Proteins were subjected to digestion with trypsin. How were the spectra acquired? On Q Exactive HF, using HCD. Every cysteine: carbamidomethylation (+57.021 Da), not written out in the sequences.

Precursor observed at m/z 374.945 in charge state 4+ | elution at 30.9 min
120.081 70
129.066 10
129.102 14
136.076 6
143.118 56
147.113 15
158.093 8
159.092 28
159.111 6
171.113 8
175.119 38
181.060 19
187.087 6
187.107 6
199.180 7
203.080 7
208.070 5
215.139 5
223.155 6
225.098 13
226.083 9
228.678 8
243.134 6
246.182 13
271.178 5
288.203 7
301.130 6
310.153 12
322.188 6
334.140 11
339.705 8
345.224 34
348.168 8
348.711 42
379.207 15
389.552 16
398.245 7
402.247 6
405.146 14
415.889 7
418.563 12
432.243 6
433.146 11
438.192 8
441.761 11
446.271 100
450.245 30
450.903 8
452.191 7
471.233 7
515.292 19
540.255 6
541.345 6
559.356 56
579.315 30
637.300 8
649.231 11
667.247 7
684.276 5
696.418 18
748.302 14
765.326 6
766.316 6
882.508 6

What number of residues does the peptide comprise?
Number of residues: 13.

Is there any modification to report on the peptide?
None to report.

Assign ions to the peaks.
[(175.119, "y1+ +R"), (288.203, "y2+ +L"), (345.224, "y3+ +G"), (446.271, "y4+ +T"), (559.356, "y5+ +I"), (696.418, "y6+ +H"), (348.711, "y6++"), (398.245, "y7++ +V"), (882.508, "y8+ +S"), (441.761, "y8++"), (515.292, "y9++ +F"), (389.552, "y10+++ +H"), (418.563, "y11+++ +S"), (158.093, "y1-NH3+"), (271.178, "y2-NH3+"), (541.345, "y5-H2O+"), (339.705, "y6-H2O++"), (226.083, "b2-H2O+"), (684.276, "b6-H2O+"), (143.118, "int(GL-CO)"), (159.111, "int(SV-CO)"), (171.113, "int(GL)"), (187.107, "int(SV)"), (215.139, "int(IT)"), (225.098, "int(SH)"), (471.233, "int(HFSV)"), (120.081, "Imm-F")]

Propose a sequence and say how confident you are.
ENSHFSVHITGLR
How sure: 99%

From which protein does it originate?
Polymeric immunoglobulin receptor (PIGR, Q29244), residues 70 to 82; it is shared, with other genes numbering 2.

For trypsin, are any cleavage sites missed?
None.

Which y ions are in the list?
y1, y2, y3, y4, y5, y6, y7, y8, y9, y10 and y11.